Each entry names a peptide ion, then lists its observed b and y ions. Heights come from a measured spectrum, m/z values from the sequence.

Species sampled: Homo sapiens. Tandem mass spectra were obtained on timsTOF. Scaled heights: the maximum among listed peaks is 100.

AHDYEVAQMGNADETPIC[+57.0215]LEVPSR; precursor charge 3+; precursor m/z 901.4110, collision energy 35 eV
359.20	32	y3
487.19	58	b4
535.79	8	y9(2+)
586.31	100	y10(2+)
608.76	51	b11(2+)
616.24	17	b5
700.40	40	y6
715.30	7	b6
766.31	52	b14(2+)
786.34	30	b7
816.83	73	b15(2+)
829.40	61	y15(2+)
860.43	54	y7
914.40	6	b8
921.90	61	b17(2+)
1070.57	8	y9
1102.46	44	b10
1171.61	9	y10
1172.51	38	b21(2+)
1300.66	38	y11
1415.68	38	y12

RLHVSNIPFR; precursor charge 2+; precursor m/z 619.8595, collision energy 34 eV
407.25	20	b3
646.37	100	y5
707.39	45	b6
733.40	50	y6
820.48	64	b7
832.47	59	y7
969.53	92	y8
1082.61	26	y9

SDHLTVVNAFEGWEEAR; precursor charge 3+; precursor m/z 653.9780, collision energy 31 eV
246.16	27	y2
345.66	25	y5(2+)
375.20	19	y3
433.72	39	b8(2+)
453.21	26	b4
469.24	67	b9(2+)
504.24	44	y4
512.23	40	y8(2+)
554.26	31	b5
653.33	11	b6
654.30	19	y11(2+)
690.32	44	y5
747.34	100	y6
752.39	16	b7
866.44	23	b8
876.38	68	y7
937.47	21	b9
1023.45	21	y8
1084.54	16	b10
1094.49	21	y9
1213.58	7	b11
1270.61	3	b12

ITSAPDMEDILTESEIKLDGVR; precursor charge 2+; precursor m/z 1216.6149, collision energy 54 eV
373.21	52	b4
687.41	66	y6
1016.57	100	y9
1145.62	27	y10
1359.75	70	y12

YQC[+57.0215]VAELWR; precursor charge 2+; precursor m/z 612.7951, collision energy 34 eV
292.13	36	b2
361.20	42	y2
452.16	36	b3
474.28	45	y3
551.23	51	b4
603.32	25	y4
674.36	100	y5
773.43	69	y6
933.46	92	y7
1061.52	33	y8

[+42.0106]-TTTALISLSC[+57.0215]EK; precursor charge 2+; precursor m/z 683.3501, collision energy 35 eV
417.20	35	b4
523.22	57	y4
530.28	79	b5
636.30	71	y5
836.42	54	y7
949.50	100	y8

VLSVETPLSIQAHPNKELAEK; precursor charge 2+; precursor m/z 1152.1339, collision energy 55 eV
460.28	52	y4
629.35	68	b6
926.52	74	b9
928.51	100	y8
1065.57	67	y9
1136.61	61	y10
1264.66	58	y11

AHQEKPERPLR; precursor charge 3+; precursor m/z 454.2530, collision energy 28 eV
337.16	9	b3
384.23	32	y6(2+)
385.26	16	y3
448.28	30	y7(2+)
512.80	24	y8(2+)
541.36	17	y4
576.83	100	y9(2+)
594.30	14	b5
645.36	17	y10(2+)
767.45	34	y6

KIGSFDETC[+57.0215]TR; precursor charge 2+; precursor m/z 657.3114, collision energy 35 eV
436.20	95	y3
537.24	93	y4
648.34	83	b6
666.29	91	y5
777.38	53	b7
781.31	74	y6
928.38	27	y7
1015.41	66	y8
1072.44	100	y9
1185.52	60	y10

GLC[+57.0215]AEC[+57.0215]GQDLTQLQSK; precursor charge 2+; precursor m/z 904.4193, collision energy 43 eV
234.14	64	y2
331.14	73	b3
362.20	87	y3
402.18	92	b4
475.29	100	y4
531.22	84	b5
603.35	66	y5
704.39	48	y6
817.48	56	y7
876.33	65	b8
932.50	96	y8
991.36	55	b9
1060.56	86	y9
1117.58	68	y10
1277.62	87	y11
1333.55	18	b12
1406.66	35	y12
1477.70	96	y13